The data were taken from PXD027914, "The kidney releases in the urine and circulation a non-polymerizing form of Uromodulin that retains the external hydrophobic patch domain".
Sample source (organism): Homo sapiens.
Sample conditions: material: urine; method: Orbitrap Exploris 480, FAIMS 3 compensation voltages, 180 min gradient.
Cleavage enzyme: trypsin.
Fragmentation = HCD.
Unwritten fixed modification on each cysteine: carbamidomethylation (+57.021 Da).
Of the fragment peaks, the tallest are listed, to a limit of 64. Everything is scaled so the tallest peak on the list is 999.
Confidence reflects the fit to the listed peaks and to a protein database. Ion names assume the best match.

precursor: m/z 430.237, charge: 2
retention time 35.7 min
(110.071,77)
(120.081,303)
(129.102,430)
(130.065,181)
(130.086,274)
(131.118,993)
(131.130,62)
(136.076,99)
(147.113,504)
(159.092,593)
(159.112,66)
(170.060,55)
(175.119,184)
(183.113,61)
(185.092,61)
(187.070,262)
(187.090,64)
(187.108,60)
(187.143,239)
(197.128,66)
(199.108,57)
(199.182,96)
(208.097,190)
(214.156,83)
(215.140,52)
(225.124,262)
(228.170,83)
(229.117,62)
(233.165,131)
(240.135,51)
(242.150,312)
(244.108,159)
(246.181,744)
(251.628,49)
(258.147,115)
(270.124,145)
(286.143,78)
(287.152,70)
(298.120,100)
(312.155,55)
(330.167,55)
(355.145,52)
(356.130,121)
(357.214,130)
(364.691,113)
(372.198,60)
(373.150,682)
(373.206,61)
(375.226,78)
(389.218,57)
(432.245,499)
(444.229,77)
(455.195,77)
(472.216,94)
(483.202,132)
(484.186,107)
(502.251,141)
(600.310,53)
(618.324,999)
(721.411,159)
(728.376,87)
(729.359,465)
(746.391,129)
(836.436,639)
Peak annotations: 147.113 = y(1), 246.181 = y(2), 375.226 = y(3), 432.245 = y(4), 618.324 = y(5), 746.391 = y(6), 242.150 = b(2), 129.102 = y(1)-H2O, 130.086 = y(1)-NH3, 228.170 = y(2)-H2O, 357.214 = y(3)-H2O, 600.310 = y(5)-H2O, 728.376 = y(6)-H2O, 729.359 = y(6)-NH3, 364.691 = y(6)-H2O(2+), 225.124 = b(2)-NH3, 214.156 = a(2), 187.070 = int(GE), 229.117 = int(EV), 244.108 = int(WG), 373.150 = int(WGE), 472.216 = int(WGEV), 159.092 = imm. W
Top hit: LQWGEVK (0.99)
Mods: none; Cleavages seen: 6 of 6; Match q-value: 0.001; Protein's organism: Homo sapiens; Specificity: one end was not made by the enzyme